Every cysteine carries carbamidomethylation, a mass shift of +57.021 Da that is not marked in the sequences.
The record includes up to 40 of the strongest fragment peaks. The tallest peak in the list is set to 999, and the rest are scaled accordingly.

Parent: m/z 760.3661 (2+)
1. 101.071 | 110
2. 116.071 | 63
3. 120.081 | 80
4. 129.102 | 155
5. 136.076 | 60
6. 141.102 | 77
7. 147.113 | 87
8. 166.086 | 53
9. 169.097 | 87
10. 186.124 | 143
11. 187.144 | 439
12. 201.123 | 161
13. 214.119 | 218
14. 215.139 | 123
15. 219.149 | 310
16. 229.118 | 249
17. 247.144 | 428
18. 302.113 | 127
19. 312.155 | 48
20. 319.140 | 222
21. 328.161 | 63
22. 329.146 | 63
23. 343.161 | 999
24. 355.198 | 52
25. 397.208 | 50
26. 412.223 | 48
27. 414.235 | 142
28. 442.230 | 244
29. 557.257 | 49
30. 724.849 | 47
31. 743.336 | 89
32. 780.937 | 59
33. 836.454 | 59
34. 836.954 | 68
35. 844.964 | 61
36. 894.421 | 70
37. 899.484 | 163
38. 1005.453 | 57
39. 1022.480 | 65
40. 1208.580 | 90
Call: APE(+14.02)SVQDAFDDAIK
How sure: low, 40%
Next best: something else (low, 60%)
Precursor neutral mass: 1518.718 Da
Fragment matches: 147.113 is y1, 894.421 is y8, 1022.480 is y9, 1208.580 is y11, 724.849 is y13^2, 169.097 is b2, 312.155 is b3, 129.102 is y1-H2O, 1005.453 is y9-NH3, 141.102 is a2, 101.071 is imm(Q), 120.081 is imm(F)

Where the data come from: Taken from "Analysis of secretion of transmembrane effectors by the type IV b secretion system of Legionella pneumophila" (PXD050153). Origin (species): Legionella pneumophila. Digested with trypsin. Instrument: Q Exactive, HCD.